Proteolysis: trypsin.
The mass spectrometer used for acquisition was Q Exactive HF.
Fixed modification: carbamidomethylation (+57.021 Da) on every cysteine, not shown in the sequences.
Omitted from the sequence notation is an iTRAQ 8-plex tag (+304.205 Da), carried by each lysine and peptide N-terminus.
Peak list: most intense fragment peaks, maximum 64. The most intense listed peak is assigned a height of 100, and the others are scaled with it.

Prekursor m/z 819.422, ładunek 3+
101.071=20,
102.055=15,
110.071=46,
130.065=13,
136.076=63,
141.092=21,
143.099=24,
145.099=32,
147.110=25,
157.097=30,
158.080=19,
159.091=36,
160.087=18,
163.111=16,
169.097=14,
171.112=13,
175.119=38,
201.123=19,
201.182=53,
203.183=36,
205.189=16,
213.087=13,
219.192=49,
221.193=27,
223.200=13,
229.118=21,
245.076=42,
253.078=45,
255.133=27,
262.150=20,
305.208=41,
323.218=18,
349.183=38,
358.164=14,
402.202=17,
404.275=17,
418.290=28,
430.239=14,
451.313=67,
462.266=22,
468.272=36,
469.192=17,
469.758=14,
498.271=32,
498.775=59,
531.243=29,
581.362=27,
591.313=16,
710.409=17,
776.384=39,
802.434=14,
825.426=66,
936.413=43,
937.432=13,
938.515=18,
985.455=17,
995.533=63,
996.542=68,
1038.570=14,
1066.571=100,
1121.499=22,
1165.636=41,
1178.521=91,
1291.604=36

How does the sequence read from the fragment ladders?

With m/z 819.422 and charge 3+, the precursor has a neutral mass of 2455.244 Da.

Reading from the C-terminal end, the y series starts at water plus a proton (19.018):
y1 175.119: +156.101 = R
y2 262.150: +87.031 = S
y3 349.183: +87.033 = S
y4 462.266: +113.083 = L/I
y5 591.313: +129.047 = E
y7 776.384: +185.071 = possibly A + N, or G + Q (order not shown)
y8 936.413: +160.029 = C(+57.02)
y10 1121.499: +185.086 = possibly A + N, or G + Q (order not shown)
y11 1178.521: +57.022 = G
y12 1291.604: +113.083 = L/I
Last y ion to MH+: 1164.65 = residues left unassigned

b fragments, read from the N-terminus, starting with one proton (1.007):
b1 468.272: +467.265 = Y with the terminal +304.21
b2 581.362: +113.090 = L/I
b3 710.409: +129.047 = E
b4 825.426: +115.017 = D
b5 938.515: +113.089 = L/I
b6 995.533: +57.018 = G
b7 1066.571: +71.038 = A
b8 1165.636: +99.065 = V

Result: YLEDLGAVLG[185.086 Da]C[185.071 Da]ELSSR, incomplete where a mass is shown. Mass does not tell L from I, so L stands for either.

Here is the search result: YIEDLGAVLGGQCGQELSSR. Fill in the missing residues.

- GQ: calculated 185.080, observed 185.086
- GQ: calculated 185.080, observed 185.071
Its calculated mass is 2455.232 Da, and the precursor gives 2455.244.

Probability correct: 0.99
Peaks accounted for: y1 +R (175.119) | y2 +S (262.150) | y3 +S (349.183) | y4 +L (462.266) | y5 +E (591.313) | y7 +GQ (776.384) | y8 +C (936.413) | y10 +GQ (1121.499) | y11 +G (1178.521) | y12 +L (1291.604) | b1 +Y (468.272) | b2 +I (581.362) | b3 +E (710.409) | b4 +D (825.426) | b5 +L (938.515) | b6 +G (995.533) | b7 +A (1066.571) | b8 +V (1165.636) | a7 (1038.570) | LG internal (171.112) | LS internal (201.123) | DL internal (229.118) | ED internal (245.076) | Imm-Q (101.071) | Imm-E (102.055) | Imm-Y (136.076) | b6 isotope (996.542)